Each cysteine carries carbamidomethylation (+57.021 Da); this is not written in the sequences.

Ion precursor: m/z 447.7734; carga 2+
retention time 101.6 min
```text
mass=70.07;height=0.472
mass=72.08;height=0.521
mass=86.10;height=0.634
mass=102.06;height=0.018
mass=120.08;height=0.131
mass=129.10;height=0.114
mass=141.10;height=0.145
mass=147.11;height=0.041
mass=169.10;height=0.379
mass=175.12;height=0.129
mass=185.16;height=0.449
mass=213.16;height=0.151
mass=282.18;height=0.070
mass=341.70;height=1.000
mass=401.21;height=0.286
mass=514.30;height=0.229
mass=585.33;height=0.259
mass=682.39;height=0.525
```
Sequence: VLPALPER
Confidence: high
Mods: none
Error: -1.3 ppm
Backbone bonds with an ion: 5 of 7
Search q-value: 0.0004
Protein's organism: Pseudomonas putida
Precursor neutral mass: 893.532 Da
Order not fixed by the main ion series: V1-L2, P6-E7
Ions assigned:
| m/z | ion |
|---|---|
| 175.12 | y1 |
| 401.21 | y3 |
| 514.30 | y4 |
| 585.33 | y5 |
| 682.39 | y6 |
| 341.70 | y6^2+ |
| 213.16 | b2 |
| 185.16 | a2 |
| 141.10 | internal-PA-28 |
| 169.10 | internal-PA |
| 282.18 | internal-LPA |
| 70.07 | imm P |
| 72.08 | imm V |
| 86.10 | imm L/I |
| 102.06 | imm E |

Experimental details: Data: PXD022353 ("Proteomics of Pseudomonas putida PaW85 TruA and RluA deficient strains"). Organism(s): Pseudomonas putida KT2440. Experimental condition: strain: PaW85 (KT2440 isogenic); material: whole cells; genotype: wild type; medium: M9 glucose + casamino acids; time: mid-log phase. Protease: trypsin. Acquisition was done on LTQ Orbitrap XL.